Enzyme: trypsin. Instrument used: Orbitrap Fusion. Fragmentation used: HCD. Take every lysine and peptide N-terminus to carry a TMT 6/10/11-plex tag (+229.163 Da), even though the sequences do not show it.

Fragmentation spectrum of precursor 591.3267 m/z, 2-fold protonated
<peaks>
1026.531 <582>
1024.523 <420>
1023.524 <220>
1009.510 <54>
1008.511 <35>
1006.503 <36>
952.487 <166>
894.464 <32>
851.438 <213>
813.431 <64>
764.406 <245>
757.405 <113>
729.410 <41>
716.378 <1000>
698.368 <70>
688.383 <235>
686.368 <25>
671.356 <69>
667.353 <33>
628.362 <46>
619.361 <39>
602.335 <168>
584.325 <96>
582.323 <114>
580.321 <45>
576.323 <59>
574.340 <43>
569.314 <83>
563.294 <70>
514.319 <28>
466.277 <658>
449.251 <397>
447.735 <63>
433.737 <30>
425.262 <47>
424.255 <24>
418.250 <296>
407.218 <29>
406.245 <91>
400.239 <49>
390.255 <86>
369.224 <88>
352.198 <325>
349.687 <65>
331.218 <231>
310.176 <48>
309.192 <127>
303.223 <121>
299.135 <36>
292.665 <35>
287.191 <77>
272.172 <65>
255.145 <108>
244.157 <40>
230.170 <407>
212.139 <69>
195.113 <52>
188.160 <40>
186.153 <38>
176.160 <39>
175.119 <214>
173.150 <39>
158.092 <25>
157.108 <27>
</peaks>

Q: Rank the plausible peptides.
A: TSPSNPPPR, probability 0.99

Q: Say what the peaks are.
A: y1+ 175.119; y2+ 272.172; y3+ 369.224; y4+ 466.277; y5+ 580.321; y6+ 667.353; y7+ 764.406; y8+ 851.438; b1+ 331.218; b2+ 418.250; b4+ 602.335; b5+ 716.378; b6+ 813.431; y1-H2O+ 157.108; y1-NH3+ 158.092; y2-NH3+ 255.145; y3-NH3+ 352.198; y4-NH3+ 449.251; y5-NH3+ 563.294; b2-H2O+ 400.239; b4-H2O+ 584.325; b5-H2O+ 698.368; a1+ 303.223; a2+ 390.255; a4+ 574.340; a5+ 688.383; precursor-H2O++ 582.323; internal PP 195.113; internal PSN 299.135; tag ion 230.170

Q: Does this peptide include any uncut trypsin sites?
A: It has none.

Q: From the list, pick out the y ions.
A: y1, y2, y3, y4, y5, y6, y7 and y8.

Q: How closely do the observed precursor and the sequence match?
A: The calculated value is m/z 591.3274, and the resulting error is -1.3 ppm.